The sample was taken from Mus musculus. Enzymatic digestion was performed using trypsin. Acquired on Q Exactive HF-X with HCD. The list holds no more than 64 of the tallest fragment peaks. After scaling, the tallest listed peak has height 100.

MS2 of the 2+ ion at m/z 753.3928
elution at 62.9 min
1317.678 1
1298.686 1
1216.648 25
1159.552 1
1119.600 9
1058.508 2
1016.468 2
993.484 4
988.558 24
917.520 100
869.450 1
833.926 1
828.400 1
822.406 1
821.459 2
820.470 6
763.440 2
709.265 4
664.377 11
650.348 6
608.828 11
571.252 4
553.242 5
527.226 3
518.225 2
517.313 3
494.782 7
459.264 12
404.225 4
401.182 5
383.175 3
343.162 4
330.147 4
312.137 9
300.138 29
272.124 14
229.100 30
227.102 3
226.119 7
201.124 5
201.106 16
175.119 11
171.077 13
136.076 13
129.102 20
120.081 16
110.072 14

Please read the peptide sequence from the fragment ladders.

The precursor at m/z 753.3928, charge 2+, has a neutral mass of 1504.771 Da.

y series from the C-terminal end, starting value H2O + H+ (19.018):
y1 175.119: +156.101 = R
y3 404.225: +229.106 = possibly Q + T
y4 517.313: +113.088 = L/I
y5 664.377: +147.064 = F
y6 763.440: +99.063 = V
y7 820.470: +57.030 = G
y8 917.520: +97.050 = P
y9 988.558: +71.038 = A
y10 1119.600: +131.042 = M
y11 1216.648: +97.048 = P
The last y ion falls 289.13 short of MH+, which corresponds to an unresolved gap

Reading, N- to C-terminus: [289.13]PMAPGVFL[229.106]R (unresolved stretches are given as masses). L stands for leucine or isoleucine, which have the same mass.

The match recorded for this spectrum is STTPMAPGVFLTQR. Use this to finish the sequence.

289.13 = STT (calculated 289.127)
229.106 = TQ (calculated 229.106)
Its calculated mass is 1504.771 Da, and the precursor gives 1504.771.

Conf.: 99%
Annotated peaks:
175.119 → y1
404.225 → y3
517.313 → y4
664.377 → y5
763.440 → y6
820.470 → y7
917.520 → y8
459.264 → y8++
988.558 → y9
494.782 → y9++
1119.600 → y10
1216.648 → y11
608.828 → y11++
518.225 → b5
650.348 → y12-H2O++
171.077 → b2-H2O
272.124 → b3-H2O
571.252 → b6-H2O
201.106 → int PM-CO
226.119 → int APG
229.100 → int PM
300.138 → int PMA
312.137 → int TPM-H2O
330.147 → int TPM
401.182 → int TPMA
120.081 → immonium F